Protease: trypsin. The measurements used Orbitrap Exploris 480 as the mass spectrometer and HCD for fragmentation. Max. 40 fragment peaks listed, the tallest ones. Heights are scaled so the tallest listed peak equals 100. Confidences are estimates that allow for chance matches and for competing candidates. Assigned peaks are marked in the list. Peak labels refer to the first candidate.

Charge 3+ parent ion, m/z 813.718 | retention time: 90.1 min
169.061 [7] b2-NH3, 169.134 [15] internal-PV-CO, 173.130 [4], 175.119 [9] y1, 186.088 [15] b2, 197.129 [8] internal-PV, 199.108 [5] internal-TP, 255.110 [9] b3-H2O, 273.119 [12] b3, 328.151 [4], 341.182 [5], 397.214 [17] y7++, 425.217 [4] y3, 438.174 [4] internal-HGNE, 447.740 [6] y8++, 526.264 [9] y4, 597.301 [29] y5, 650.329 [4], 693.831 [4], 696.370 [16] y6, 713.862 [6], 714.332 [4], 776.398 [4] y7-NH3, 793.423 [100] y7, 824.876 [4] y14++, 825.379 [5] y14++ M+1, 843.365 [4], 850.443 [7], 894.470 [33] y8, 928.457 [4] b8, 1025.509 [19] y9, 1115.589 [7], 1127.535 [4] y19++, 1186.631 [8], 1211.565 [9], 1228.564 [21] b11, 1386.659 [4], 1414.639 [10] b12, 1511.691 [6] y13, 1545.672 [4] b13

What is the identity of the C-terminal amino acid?
Arginine, R.

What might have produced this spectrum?
ANSLELYHGNEWMTPVATSYR
Confidence: 99%